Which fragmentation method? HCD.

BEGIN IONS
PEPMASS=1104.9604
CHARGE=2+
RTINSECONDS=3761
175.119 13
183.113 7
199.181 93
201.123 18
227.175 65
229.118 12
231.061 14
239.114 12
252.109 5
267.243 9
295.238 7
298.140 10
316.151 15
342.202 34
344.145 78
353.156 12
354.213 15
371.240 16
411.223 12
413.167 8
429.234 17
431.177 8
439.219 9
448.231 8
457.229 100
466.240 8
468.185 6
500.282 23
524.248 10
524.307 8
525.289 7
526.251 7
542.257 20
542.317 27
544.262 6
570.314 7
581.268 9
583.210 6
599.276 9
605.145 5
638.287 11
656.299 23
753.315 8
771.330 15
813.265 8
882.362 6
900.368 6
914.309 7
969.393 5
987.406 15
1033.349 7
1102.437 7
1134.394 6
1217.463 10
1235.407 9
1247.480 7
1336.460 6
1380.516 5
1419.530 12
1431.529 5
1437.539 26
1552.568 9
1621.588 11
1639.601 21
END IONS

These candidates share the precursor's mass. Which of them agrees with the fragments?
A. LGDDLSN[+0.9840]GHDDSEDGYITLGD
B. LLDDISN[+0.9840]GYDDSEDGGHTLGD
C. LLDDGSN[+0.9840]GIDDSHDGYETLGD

B, i.e. LLDDISN[+0.9840]GYDDSEDGGHTLGD. Matched b and y ions per candidate: 0 for A, 16 for B and 3 for C.

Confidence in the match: 99%
Fragment ions:
183.113: internal IS-H2O
199.181: a2+
201.123: internal IS
227.175: b2+
229.118: internal LD
231.061: internal DD
239.114: internal HT
252.109: internal GGH
298.140: internal DIS-H2O
316.151: internal DIS
342.202: b3+
344.145: internal LDD
353.156: internal GGHT
429.234: a4+
431.177: internal DDIS
439.219: b4-H2O+
457.229: b4+
524.248: y5-H2O+
542.257: y5+
542.317: a5+
570.314: b5+
581.268: y6-H2O+
599.276: y6+
638.287: y7-H2O+
656.299: y7+
753.315: y8-H2O+
771.330: y8+
882.362: y9-H2O+
900.368: y9+
969.393: y10-H2O+
987.406: y10+
1102.437: y11+
1217.463: y12+
1380.516: y13+
1419.530: y14-H2O+
1437.539: y14+
1552.568: y15+
1621.588: y16-H2O+
1639.601: y16+